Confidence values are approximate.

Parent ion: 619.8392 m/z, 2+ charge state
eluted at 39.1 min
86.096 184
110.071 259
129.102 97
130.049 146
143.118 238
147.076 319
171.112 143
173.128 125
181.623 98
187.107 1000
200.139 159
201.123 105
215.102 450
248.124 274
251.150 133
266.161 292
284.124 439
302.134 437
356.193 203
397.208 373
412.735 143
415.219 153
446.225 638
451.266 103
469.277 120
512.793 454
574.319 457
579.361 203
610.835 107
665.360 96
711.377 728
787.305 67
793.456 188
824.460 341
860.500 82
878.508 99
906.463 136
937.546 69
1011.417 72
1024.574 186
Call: DVSLLHKPTTQ (99%)
Modifications: none
Chemical formula: C54H91N15O18
Error: -2.3 ppm
Matched intensity: 86%
Bond coverage: 8 of 10
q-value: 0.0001
Protein match: Beta-galactosidase (lacZ, P00722)
Location: 212-222
Protein's organism: Escherichia coli
Observed mass: 1237.664 Da
Cleavage: one end was not made by the enzyme
Residues whose order the peaks leave open: D1-V2, P8-T9
Labelled peaks: {"86.096": "immonium L/I", "110.071": "immonium H", "130.049": "y1-NH3", "147.076": "y1", "173.128": "internal SL-CO", "187.107": "a2", "201.123": "internal SL", "215.102": "b2", "248.124": "y2", "251.150": "internal LH", "266.161": "internal HK", "284.124": "b3-H2O", "302.134": "b3", "356.193": "y6++", "397.208": "b4-H2O", "412.735": "y7++", "415.219": "b4", "446.225": "y4", "451.266": "internal SLLH", "469.277": "y8++", "512.793": "y9++", "574.319": "y5", "610.835": "prec-H2O++", "665.360": "b6", "711.377": "y6", "793.456": "b7", "824.460": "y7", "937.546": "y8", "1024.574": "y9"}

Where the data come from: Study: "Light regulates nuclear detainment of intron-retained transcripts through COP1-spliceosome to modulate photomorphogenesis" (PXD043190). Biological source: Arabidopsis thaliana. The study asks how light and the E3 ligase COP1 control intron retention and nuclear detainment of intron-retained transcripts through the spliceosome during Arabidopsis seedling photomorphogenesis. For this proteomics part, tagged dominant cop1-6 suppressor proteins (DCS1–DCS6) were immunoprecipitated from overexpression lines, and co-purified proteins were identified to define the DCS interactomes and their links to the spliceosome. Sample conditions: genotype: DCS3 overexpression (HA tag); treatment: immunoprecipitation bait DCS3 (HA tag). Digestion: trypsin. Measured on Orbitrap Fusion (HCD).